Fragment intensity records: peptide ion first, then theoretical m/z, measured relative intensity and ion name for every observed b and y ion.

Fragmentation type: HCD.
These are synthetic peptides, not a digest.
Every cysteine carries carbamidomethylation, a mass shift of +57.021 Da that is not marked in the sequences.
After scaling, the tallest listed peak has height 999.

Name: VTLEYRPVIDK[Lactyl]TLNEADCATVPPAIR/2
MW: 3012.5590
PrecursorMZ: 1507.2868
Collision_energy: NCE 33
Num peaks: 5
175.119 520 y1
288.203 163 y2
553.346 424 y5
762.414 167 b6
1186.647 999 b10

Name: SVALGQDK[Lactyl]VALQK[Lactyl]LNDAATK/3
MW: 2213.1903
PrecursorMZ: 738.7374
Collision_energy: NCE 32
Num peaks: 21
147.113 999 y1
248.160 256 y2
258.145 926 b3
319.198 115 y3
390.235 17 y4
428.250 786 b5
436.230 19 b8++
485.764 65 b9++
505.262 122 y5
556.309 126 b6
587.327 87 y10++
619.305 435 y6
671.336 335 b7
732.389 373 y7
871.452 145 b8
932.505 243 y8
1034.550 43 b19++
1041.557 50 b10
1060.563 340 y9
1173.647 123 y10
1343.753 204 y12

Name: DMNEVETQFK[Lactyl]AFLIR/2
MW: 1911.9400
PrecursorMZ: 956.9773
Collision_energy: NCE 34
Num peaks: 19
175.119 354 y1
247.075 265 b2
288.203 123 y2
361.118 327 b3
401.287 197 y3
490.160 386 b4
548.355 241 y4
589.229 40 b5
619.393 306 y5
819.319 15 b7
819.509 260 y6
966.577 396 y7
1094.446 16 b9
1094.636 309 y8
1195.683 639 y9
1324.726 999 y10
1423.794 368 y11
1552.837 103 y12
1666.880 19 y13

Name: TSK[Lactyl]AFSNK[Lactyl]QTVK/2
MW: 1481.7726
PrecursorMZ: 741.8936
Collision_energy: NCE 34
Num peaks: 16
147.113 185 y1
189.087 49 b2
246.181 92 y2
347.229 167 y3
389.203 302 b3
460.240 137 b4
475.287 127 y4
619.307 25 b10++
647.854 49 y10++
675.404 139 y5
694.341 39 b6
789.446 221 y6
876.479 599 y7
1023.547 967 y8
1094.584 999 y9
1294.700 115 y10

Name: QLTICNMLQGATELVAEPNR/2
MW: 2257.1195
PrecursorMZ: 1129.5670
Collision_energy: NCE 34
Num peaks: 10
175.119 999 y1
242.150 521 b2
343.198 185 b3
386.215 816 y3
515.257 182 y4
586.294 213 y5
927.489 279 y8
1028.537 240 y9
1156.596 443 y11
1284.654 471 y12

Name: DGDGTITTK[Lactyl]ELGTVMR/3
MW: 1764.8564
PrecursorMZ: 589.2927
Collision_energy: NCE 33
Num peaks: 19
173.056 212 b2
175.119 352 y1
288.083 76 b3
306.159 130 y2
345.104 27 b4
403.215 24 y7++
405.228 92 y3
446.152 87 b5
506.276 180 y4
553.797 22 y9++
559.236 51 b6
563.297 999 y5
660.284 34 b7
676.381 490 y6
761.331 26 b8
805.424 468 y7
1005.540 135 y8
1106.587 94 y9
1207.635 69 y10